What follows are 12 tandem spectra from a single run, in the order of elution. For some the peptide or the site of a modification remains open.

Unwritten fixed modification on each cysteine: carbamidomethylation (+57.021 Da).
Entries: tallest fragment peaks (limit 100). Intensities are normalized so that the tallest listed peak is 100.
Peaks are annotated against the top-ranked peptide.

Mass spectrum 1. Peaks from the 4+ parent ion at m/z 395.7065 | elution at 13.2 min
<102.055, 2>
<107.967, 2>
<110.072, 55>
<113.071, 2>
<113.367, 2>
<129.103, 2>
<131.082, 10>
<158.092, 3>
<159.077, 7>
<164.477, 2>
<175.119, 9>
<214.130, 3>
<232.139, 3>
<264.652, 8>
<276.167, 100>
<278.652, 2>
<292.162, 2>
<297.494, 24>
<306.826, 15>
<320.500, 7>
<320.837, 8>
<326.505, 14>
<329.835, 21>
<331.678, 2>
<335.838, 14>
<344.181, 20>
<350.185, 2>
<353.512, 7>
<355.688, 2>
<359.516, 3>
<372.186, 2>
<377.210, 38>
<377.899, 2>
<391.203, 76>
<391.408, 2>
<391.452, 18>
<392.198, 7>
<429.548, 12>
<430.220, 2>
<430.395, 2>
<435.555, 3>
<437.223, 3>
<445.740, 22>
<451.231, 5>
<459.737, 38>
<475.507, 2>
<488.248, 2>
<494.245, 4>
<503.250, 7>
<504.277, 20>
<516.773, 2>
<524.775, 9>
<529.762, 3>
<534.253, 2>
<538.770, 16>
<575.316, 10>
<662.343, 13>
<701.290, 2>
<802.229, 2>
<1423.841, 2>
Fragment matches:
m/z 175.119: y1
m/z 276.167: y2
m/z 504.277: y4
m/z 575.316: y5
m/z 662.343: y6
m/z 331.678: y6(2+)
m/z 437.223: y12(3+)
m/z 214.130: b2
m/z 278.652: b5(2+)
m/z 355.688: b7(2+)
m/z 391.203: b8(2+)
m/z 459.737: b9(2+)
m/z 306.826: b9(3+)
m/z 503.250: b10(2+)
m/z 335.838: b10(3+)
m/z 538.770: b11(2+)
m/z 359.516: b11(3+)
m/z 435.555: b13(3+)
m/z 158.092: y1-NH3
m/z 494.245: b10-H2O(2+)
m/z 529.762: b11-H2O(2+)
m/z 391.452: parent-NH3(4+)
m/z 131.082: internal-SA-CO
m/z 159.077: internal-SA
m/z 102.055: E immonium
m/z 110.072: H immonium
Plausible peptides:
#1 GRGREPGAHSALDTR | 0.99
Calculated monoisotopic mass: 1578.7975 Da
Explained intensity: 64%
Precursor neutral mass: 1578.797 Da
Stretches of unproven order: G1-R2, R4-E5, P6-G7, L12-D13

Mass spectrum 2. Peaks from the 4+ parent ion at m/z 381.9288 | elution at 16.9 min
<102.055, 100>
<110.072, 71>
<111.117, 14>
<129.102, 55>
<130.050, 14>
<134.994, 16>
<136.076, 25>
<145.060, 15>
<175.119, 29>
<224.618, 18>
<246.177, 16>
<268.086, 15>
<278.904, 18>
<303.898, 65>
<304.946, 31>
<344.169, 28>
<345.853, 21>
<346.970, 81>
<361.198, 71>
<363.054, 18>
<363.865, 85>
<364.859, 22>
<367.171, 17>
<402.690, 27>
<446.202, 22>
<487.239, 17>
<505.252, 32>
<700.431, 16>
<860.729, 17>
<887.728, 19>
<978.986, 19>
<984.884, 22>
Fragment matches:
m/z 175.119: y1
m/z 361.198: y2
m/z 224.618: y3(2+)
m/z 505.252: y4
m/z 367.171: b7(2+)
m/z 402.690: b8(2+)
m/z 446.202: b9(2+)
m/z 344.169: y2-NH3
m/z 487.239: y4-H2O
m/z 102.055: E immonium
m/z 110.072: H immonium
Plausible peptides:
#1 NSHLHGSASEGSWR | 0.99
Calculated monoisotopic mass: 1523.6866 Da
Explained intensity: 42%
Precursor neutral mass: 1523.686 Da
Stretches of unproven order: N1-S7

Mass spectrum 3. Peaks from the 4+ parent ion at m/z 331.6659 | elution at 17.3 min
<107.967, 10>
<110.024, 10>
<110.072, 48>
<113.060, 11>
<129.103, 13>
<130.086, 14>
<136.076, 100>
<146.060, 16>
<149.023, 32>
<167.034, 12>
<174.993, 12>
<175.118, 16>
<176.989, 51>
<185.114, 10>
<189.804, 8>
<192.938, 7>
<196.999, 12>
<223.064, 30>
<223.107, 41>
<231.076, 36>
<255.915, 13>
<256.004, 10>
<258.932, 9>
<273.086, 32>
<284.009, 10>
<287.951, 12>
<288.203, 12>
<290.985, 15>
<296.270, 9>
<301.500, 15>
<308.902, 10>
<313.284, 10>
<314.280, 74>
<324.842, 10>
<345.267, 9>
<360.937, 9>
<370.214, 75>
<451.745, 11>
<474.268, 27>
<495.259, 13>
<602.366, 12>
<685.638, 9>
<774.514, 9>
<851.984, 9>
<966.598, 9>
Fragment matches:
m/z 175.118: y1
m/z 288.203: y2
m/z 474.268: y4
m/z 602.366: y5
m/z 370.214: y6(2+)
m/z 451.745: y7(2+)
m/z 301.500: y7(3+)
m/z 495.259: y8(2+)
m/z 110.072: H immonium
m/z 136.076: Y immonium
Plausible peptides:
#1 NGYSYHKGELR | 0.99
Calculated monoisotopic mass: 1322.6367 Da
Explained intensity: 36%
Precursor neutral mass: 1322.634 Da
Stretches of unproven order: N1-Y3, G8-E9

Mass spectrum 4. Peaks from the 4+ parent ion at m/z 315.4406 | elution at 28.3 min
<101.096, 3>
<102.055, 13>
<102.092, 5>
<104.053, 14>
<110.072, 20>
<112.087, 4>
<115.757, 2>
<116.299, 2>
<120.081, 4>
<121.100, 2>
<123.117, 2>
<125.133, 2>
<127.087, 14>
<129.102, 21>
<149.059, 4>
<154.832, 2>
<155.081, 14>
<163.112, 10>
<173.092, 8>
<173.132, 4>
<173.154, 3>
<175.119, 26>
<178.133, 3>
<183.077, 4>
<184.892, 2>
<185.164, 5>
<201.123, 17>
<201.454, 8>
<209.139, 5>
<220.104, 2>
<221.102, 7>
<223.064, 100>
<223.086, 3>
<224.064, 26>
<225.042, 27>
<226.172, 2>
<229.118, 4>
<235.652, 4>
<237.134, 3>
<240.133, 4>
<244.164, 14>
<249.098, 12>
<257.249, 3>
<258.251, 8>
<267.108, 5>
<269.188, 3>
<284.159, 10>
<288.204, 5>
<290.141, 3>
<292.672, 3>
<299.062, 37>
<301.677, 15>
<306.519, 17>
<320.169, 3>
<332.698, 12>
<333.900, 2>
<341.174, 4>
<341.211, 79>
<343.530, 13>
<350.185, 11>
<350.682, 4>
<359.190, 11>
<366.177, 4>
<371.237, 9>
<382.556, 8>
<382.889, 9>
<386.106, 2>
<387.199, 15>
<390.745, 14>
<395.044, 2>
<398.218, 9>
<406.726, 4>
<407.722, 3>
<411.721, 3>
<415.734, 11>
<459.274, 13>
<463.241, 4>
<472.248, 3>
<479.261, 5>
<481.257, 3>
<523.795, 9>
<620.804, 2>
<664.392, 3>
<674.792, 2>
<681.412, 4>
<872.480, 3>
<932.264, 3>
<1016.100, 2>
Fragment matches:
m/z 175.119: y1
m/z 371.237: y3
m/z 681.412: y6
m/z 341.211: y6(2+)
m/z 390.745: y7(2+)
m/z 459.274: y8(2+)
m/z 306.519: y8(3+)
m/z 523.795: y9(2+)
m/z 382.556: y10(3+)
m/z 479.261: b4
m/z 240.133: b4(2+)
m/z 664.392: y6-NH3
m/z 332.698: y6-NH3(2+)
m/z 185.164: a2
m/z 366.177: internal-VEH
m/z 102.055: E immonium
m/z 110.072: H immonium
m/z 112.087: R-NH3 immonium
m/z 382.889: y10(3+) isotope
Plausible peptides:
#1 LVEHVPGRPVR | 0.99
Calculated monoisotopic mass: 1257.7306 Da
Explained intensity: 31%
Precursor neutral mass: 1257.733 Da
Stretches of unproven order: P6-R8, P9-V10

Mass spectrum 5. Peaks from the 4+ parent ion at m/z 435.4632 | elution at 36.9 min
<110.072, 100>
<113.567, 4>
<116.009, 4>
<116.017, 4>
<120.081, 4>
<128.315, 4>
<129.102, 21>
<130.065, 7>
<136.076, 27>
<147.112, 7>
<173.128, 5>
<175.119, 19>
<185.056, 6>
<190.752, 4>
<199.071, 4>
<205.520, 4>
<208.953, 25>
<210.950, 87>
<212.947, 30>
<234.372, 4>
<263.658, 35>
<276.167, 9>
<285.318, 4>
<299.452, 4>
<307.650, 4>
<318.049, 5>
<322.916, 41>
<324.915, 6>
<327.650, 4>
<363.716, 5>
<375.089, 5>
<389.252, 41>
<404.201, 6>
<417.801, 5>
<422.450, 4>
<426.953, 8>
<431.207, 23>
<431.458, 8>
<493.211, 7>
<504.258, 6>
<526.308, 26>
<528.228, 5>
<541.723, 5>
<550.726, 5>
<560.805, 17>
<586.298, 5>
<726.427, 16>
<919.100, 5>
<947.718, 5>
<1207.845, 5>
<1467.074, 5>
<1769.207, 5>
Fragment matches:
m/z 175.119: y1
m/z 276.167: y2
m/z 389.252: y3
m/z 526.308: y4
m/z 263.658: y4(2+)
m/z 726.427: y6
m/z 363.716: y6(2+)
m/z 550.726: b10(2+)
m/z 541.723: b10-H2O(2+)
m/z 431.207: parent-NH3(4+)
m/z 110.072: H immonium
m/z 431.458: parent-NH3(4+) isotope
Plausible peptides:
#1 DNHKDCSGVSLHLTR | 0.90
Calculated monoisotopic mass: 1737.8217 Da
Explained intensity: 42%
Precursor neutral mass: 1737.824 Da
Stretches of unproven order: D1-V9

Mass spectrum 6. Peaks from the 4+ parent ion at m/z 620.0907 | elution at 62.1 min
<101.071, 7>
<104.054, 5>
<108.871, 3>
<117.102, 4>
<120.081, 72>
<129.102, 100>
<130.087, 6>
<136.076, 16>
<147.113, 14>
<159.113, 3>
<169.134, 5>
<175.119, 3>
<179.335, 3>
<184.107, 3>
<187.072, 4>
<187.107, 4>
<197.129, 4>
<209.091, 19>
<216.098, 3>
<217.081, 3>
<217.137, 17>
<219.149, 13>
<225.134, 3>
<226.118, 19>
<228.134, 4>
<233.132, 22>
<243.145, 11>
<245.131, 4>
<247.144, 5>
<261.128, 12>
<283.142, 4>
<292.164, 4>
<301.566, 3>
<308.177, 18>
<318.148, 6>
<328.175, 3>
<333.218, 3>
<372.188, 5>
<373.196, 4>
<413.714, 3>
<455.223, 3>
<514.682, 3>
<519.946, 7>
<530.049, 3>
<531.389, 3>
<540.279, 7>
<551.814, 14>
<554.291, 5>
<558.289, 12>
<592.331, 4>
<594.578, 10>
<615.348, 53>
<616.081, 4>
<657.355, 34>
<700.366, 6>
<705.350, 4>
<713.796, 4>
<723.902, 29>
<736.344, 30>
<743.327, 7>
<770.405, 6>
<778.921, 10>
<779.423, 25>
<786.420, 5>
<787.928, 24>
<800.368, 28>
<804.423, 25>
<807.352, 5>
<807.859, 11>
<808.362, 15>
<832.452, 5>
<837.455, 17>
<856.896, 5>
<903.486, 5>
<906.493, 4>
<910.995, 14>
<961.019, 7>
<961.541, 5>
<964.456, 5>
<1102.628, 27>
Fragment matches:
m/z 147.113: y1
m/z 333.218: y3
m/z 615.348: y6
m/z 308.177: y6(2+)
m/z 906.493: y8
m/z 1102.628: y10
m/z 551.814: y10(2+)
m/z 723.902: y13(2+)
m/z 787.928: y14(2+)
m/z 837.455: y15(2+)
m/z 910.995: y16(2+)
m/z 243.145: b2
m/z 372.188: b3
m/z 558.289: b5
m/z 657.355: b6
m/z 804.423: b7
m/z 903.486: b8
m/z 786.420: b14(2+)
m/z 129.102: y1-H2O
m/z 130.087: y1-NH3
m/z 778.921: y14-H2O(2+)
m/z 779.423: y14-NH3(2+)
m/z 225.134: b2-H2O
m/z 226.118: b2-NH3
m/z 540.279: b5-H2O
m/z 159.113: internal-SV-CO
m/z 169.134: internal-PV-CO
m/z 187.107: internal-SV
m/z 197.129: internal-PV
m/z 216.098: internal-QS
m/z 217.081: internal-ES
m/z 219.149: internal-VF-CO
m/z 228.134: internal-VQ
m/z 247.144: internal-VF
m/z 283.142: internal-PGQ
m/z 292.164: internal-YK
m/z 101.071: Q immonium
m/z 120.081: F immonium
m/z 136.076: Y immonium
Plausible peptides:
#1 NKESVVFVQTDKPVYKPGQSVK | 0.99
Calculated monoisotopic mass: 2476.3326 Da
Explained intensity: 68%
Precursor neutral mass: 2476.334 Da
Stretches of unproven order: N1-K2, S4-V5, T10-K12, P13-V14, Y15-K16, P17-Q19, S20-V21

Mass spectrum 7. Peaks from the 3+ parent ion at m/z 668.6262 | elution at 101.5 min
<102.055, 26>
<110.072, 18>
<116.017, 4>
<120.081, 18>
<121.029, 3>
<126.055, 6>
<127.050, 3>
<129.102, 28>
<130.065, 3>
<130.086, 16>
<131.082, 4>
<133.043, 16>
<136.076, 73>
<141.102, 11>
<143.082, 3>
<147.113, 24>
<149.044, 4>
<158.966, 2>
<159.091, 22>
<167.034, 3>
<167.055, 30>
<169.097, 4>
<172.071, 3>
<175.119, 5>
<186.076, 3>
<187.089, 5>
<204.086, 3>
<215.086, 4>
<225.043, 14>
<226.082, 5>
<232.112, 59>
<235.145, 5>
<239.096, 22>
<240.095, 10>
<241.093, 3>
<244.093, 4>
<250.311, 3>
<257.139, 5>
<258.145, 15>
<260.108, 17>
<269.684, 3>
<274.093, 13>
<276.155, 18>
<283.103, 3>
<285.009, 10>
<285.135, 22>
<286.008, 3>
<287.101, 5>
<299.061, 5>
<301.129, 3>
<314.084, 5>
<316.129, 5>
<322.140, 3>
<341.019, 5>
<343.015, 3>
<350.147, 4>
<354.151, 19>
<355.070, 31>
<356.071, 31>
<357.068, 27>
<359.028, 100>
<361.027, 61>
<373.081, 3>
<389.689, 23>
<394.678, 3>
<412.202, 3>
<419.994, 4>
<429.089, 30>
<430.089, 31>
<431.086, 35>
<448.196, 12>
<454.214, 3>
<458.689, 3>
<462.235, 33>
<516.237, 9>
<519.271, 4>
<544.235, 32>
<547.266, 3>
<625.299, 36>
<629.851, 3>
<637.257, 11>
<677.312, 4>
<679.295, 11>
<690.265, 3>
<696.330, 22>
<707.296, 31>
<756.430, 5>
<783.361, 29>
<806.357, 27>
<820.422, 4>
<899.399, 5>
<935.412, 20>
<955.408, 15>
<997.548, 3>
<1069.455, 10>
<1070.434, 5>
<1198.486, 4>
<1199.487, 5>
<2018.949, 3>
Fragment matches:
m/z 147.113: y1
m/z 276.155: y2
m/z 462.235: y3
m/z 625.299: y4
m/z 696.330: y5
m/z 783.361: y6
m/z 955.408: y8
m/z 1069.455: y9
m/z 1198.486: y10
m/z 260.108: b2
m/z 544.235: b4
m/z 707.296: b5
m/z 354.151: b5(2+)
m/z 806.357: b6
m/z 935.412: b7
m/z 129.102: y1-H2O
m/z 130.086: y1-NH3
m/z 258.145: y2-H2O
m/z 679.295: y5-NH3
m/z 394.678: b6-H2O(2+)
m/z 133.043: a1
m/z 232.112: a2
m/z 516.237: a4
m/z 172.071: internal-NG
m/z 226.082: internal-EN-H2O
m/z 244.093: internal-EN
m/z 257.139: internal-FH-CO
m/z 285.135: internal-FH
m/z 287.101: internal-NGD
m/z 301.129: internal-HY
m/z 316.129: internal-WE
m/z 322.140: internal-SAY
m/z 350.147: internal-YW
m/z 448.196: internal-FHY
m/z 547.266: internal-VFHY
m/z 102.055: E immonium
m/z 110.072: H immonium
m/z 120.081: F immonium
m/z 136.076: Y immonium
m/z 159.091: W immonium
m/z 1199.487: y10 isotope
Plausible peptides:
#1 CVFHYVENGDSAYWEK | 0.99
Calculated monoisotopic mass: 2002.8520 Da
Explained intensity: 53%
Precursor neutral mass: 2002.857 Da
Stretches of unproven order: C1-V2, F3-H4, G9-D10

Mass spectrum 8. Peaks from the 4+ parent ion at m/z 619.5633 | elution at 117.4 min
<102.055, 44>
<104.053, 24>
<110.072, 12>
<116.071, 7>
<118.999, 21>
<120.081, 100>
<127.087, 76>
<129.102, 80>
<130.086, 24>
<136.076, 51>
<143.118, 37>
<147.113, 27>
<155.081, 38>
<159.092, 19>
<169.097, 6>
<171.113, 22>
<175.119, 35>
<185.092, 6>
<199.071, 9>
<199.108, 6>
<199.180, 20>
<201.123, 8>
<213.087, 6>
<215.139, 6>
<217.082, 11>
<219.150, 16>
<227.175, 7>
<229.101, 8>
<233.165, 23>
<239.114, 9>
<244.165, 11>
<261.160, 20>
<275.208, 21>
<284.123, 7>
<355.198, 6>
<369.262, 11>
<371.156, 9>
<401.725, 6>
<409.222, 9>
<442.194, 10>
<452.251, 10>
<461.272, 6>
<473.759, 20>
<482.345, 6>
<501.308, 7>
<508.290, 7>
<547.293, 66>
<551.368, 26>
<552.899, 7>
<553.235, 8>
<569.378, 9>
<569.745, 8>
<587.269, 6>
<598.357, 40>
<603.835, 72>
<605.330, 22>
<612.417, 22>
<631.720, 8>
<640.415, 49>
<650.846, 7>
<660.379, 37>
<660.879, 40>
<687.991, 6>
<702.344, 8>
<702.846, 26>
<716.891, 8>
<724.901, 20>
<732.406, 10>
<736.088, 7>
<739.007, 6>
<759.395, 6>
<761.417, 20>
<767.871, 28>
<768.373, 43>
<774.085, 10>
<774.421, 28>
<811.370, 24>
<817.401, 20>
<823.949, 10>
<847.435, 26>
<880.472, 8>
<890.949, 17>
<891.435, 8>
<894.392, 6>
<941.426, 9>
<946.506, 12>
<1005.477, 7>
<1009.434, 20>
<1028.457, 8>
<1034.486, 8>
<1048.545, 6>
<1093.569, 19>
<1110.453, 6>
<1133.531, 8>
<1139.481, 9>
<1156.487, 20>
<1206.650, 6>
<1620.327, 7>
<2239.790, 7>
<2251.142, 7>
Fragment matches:
m/z 175.119: y1
m/z 732.406: y5
m/z 847.435: y6
m/z 946.506: y7
m/z 473.759: y7(2+)
m/z 1093.569: y8
m/z 547.293: y8(2+)
m/z 1206.650: y9
m/z 603.835: y9(2+)
m/z 660.379: y10(2+)
m/z 724.901: y11(2+)
m/z 171.113: b2
m/z 409.222: b4
m/z 508.290: b5
m/z 811.370: b8
m/z 1156.487: b11
m/z 759.395: y12-H2O(2+)
m/z 1009.434: b10-H2O
m/z 569.745: b11-H2O(2+)
m/z 143.118: a2
m/z 244.165: a3
m/z 102.055: E immonium
m/z 104.053: M immonium
m/z 110.072: H immonium
m/z 120.081: F immonium
m/z 159.092: W immonium
m/z 660.879: y10(2+) isotope
Plausible peptides:
#1 AVTHVGMDESEIIFVDWKKDR | 0.99
Calculated monoisotopic mass: 2474.2264 Da
Explained intensity: 39%
Precursor neutral mass: 2474.224 Da
Stretches of unproven order: A1-V2, T3-H4, G6-D8, E9-S10, W17-D20

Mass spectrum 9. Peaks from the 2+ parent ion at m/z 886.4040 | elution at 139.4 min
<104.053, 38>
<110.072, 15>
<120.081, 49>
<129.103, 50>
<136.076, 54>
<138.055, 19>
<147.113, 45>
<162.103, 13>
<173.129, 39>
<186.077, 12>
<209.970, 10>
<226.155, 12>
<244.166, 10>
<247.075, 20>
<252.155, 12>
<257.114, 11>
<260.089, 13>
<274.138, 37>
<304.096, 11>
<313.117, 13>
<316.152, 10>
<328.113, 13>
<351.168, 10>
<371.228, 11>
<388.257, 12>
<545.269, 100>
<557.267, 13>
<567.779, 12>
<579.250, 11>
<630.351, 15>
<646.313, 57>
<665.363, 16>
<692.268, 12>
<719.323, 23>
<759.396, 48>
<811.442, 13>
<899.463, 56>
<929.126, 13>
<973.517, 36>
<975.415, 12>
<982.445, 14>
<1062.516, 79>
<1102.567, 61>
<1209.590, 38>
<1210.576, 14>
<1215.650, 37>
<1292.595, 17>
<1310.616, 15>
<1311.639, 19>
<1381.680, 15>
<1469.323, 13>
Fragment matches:
m/z 147.113: y1
m/z 388.257: y3
m/z 665.363: y5
m/z 899.463: y7
m/z 1062.516: y8
m/z 1209.590: y9
m/z 1381.680: y11
m/z 247.075: b2
m/z 304.096: b3
m/z 129.103: y1-H2O
m/z 371.228: y3-NH3
m/z 692.268: b7-H2O
m/z 260.089: internal-DGS
m/z 104.053: M immonium
m/z 120.081: F immonium
m/z 136.076: Y immonium
Plausible peptides:
#1 MDGSATFYSFNYQIK | 0.99
Calculated monoisotopic mass: 1770.7923 Da
Explained intensity: 40%
Precursor neutral mass: 1770.793 Da
Stretches of unproven order: M1-D2, A5-T6, S9-F10, N11-Y12, Q13-I14
Probably mixed in: SLNNQIETLLTPEGSR/2 at m/z 886.46, with y5 545.269, b5 557.267, y6 646.313, y7 759.396

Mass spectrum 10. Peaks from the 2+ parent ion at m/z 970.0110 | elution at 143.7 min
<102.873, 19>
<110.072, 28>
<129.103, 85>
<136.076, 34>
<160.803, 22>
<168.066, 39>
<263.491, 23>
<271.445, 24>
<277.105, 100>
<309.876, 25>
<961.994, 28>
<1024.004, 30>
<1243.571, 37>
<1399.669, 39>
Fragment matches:
m/z 1243.571: y10
m/z 1399.669: y12
m/z 136.076: Y immonium
Plausible peptides:
#1 KQLVAGVNYFLDVEMGR | 0.60
Precursor neutral mass: 1938.007 Da

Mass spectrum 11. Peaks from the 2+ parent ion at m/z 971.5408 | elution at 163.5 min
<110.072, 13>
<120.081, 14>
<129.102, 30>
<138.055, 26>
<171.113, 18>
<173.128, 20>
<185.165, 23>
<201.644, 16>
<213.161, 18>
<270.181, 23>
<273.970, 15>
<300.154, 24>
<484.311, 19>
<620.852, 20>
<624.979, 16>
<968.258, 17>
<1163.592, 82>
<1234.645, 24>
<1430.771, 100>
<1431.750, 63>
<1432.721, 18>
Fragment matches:
m/z 1163.592: y11
m/z 1234.645: y12
m/z 1430.771: y14
m/z 213.161: b2
m/z 270.181: b3
m/z 185.165: a2
m/z 171.113: internal-LG
m/z 300.154: internal-GLE
Plausible peptides:
#1 VLGLEPVAPLTVYAAEGSR | 0.90
Calculated monoisotopic mass: 1941.0571 Da
Explained intensity: 52%
Precursor neutral mass: 1941.067 Da
Stretches of unproven order: V1-L2, L4-E5, P6-V7, P9-R19

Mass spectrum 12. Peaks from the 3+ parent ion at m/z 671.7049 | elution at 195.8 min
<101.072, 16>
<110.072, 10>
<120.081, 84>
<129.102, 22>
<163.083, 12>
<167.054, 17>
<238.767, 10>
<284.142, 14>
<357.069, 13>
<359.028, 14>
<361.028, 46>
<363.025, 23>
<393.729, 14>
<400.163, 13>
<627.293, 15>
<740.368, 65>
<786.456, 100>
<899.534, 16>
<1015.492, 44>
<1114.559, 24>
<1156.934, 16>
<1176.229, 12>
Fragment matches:
m/z 786.456: y6
m/z 393.729: y6(2+)
m/z 899.534: y7
m/z 400.163: b3
m/z 627.293: b5
m/z 740.368: b6
m/z 1015.492: b8
m/z 1114.559: b9
m/z 129.102: y1-H2O
m/z 284.142: internal-PW
m/z 101.072: Q immonium
m/z 110.072: H immonium
m/z 120.081: F immonium
Plausible peptides:
#1 DFHINLFQVLPWLKDK | 0.90
Calculated monoisotopic mass: 2012.0884 Da
Explained intensity: 73%
Precursor neutral mass: 2012.093 Da
Stretches of unproven order: D1-H3, I4-N5, F7-Q8, P11-K16

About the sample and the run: The origin of the sample is Mus musculus. Experimental condition: material: cerebrospinal fluid; time: adult. Protease for the digest: trypsin. MS/MS on Q Exactive, fragmentation by HCD.